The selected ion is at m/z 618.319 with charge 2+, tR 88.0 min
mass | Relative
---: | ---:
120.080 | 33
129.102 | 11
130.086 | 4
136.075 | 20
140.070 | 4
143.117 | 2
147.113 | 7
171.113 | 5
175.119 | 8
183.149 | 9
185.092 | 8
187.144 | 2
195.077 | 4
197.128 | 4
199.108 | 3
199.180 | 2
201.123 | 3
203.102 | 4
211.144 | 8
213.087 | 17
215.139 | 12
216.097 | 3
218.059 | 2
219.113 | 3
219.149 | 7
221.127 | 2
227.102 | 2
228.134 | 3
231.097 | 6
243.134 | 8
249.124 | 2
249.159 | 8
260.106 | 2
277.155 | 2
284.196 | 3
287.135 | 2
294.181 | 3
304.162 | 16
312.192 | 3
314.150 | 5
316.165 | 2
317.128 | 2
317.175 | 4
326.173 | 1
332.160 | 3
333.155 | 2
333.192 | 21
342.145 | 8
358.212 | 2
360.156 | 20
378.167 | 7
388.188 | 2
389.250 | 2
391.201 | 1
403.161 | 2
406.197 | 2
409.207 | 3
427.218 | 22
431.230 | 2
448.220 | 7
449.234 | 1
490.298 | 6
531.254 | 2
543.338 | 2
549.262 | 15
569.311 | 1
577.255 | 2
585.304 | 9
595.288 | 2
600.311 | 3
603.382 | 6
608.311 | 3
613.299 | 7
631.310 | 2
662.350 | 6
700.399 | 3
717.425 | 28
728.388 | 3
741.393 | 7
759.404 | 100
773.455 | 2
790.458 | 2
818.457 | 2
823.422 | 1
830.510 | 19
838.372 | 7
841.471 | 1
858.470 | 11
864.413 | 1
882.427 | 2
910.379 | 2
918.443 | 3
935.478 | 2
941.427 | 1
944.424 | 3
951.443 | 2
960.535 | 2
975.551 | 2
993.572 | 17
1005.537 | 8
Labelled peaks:
ion	m/z
y1	147.11
y2	333.19
y3	448.22
y4	549.26
y5	662.35
y6	759.40
y7	858.47
y8	1005.54
b2	231.10
b3	378.17
y1-H2O	129.10
y1-NH3	130.09
y2-NH3	316.17
y4-H2O	531.25
y6-H2O	741.39
b2-H2O	213.09
b3-H2O	360.16
a2	203.10
internal PL-CO	183.15
internal LT-CO	187.14
internal VP	197.13
internal PL	211.14
internal LT	215.14
internal TF-CO	221.13
internal TF	249.12
internal PLT-H2O	294.18
internal PLT	312.19
internal TDW	403.16
internal PLTD	427.22
internal PLTDW	613.30
immonium F	120.08
Peptide: ETFVPLTDWK
Certainty: 99%
Alternatives: none found
PTMs: none; Calculated monoisotopic mass: 1234.6234 Da; Matched intensity: 55%; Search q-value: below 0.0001; Protein: Multifunctional fusion protein (g.33760, A0A1B6GJ23); Residues: 555-564; Stretches of unproven order: E1-T2

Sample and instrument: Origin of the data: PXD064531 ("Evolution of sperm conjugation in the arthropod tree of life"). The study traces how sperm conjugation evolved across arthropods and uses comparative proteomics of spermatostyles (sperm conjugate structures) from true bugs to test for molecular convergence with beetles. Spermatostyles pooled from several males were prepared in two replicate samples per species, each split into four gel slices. Experimental condition: organism: Cuerna striata; material: spermatostyles (pooled from several males); extract: SDS-PAGE gel slice, in-gel tryptic digest; fraction: gel slice 3. Cleaved with trypsin. Instrument: Orbitrap Fusion Lumos.